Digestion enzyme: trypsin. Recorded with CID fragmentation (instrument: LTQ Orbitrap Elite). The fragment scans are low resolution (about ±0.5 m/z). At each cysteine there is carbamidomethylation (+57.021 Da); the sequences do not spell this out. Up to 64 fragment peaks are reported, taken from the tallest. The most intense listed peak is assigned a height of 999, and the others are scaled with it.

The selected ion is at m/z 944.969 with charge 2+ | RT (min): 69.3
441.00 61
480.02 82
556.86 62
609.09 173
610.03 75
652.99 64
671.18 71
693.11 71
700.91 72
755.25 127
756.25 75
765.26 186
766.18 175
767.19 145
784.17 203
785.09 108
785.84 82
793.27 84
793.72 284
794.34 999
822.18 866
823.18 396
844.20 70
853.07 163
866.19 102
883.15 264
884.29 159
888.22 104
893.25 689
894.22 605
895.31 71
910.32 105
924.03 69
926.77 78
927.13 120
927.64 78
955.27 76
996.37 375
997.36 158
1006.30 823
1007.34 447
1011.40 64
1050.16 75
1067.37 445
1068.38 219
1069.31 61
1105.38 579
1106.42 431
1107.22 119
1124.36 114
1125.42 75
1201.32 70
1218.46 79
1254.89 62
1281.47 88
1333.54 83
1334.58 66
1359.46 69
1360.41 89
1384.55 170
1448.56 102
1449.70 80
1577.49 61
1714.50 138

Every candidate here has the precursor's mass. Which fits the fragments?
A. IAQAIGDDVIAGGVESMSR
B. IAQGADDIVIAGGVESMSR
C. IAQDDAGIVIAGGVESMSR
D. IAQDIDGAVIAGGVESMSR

B.

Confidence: high
Assignments: 441.00 [b5], 480.02 [y4], 609.09 [y5], 610.03 [y5 13C], 652.99 [b7-H2O], 671.18 [b7], 765.26 [y7], 784.17 [b8], 785.09 [b8 13C], 822.18 [y8], 823.18 [y8 13C], 853.07 [y17^2+], 866.19 [b9-NH3], 883.15 [b9], 884.29 [b9 13C], 888.22 [y18^2+], 893.25 [y9], 996.37 [b10], 997.36 [b10 13C], 1006.30 [y10], 1007.34 [y10 13C], 1067.37 [b11], 1068.38 [b11 13C], 1105.38 [y11], 1106.42 [y11 13C], 1124.36 [b12], 1125.42 [b12 13C], 1218.46 [y12], 1333.54 [y13], 1334.58 [y13 13C], 1448.56 [y14], 1449.70 [y14 13C], 1714.50 [b18]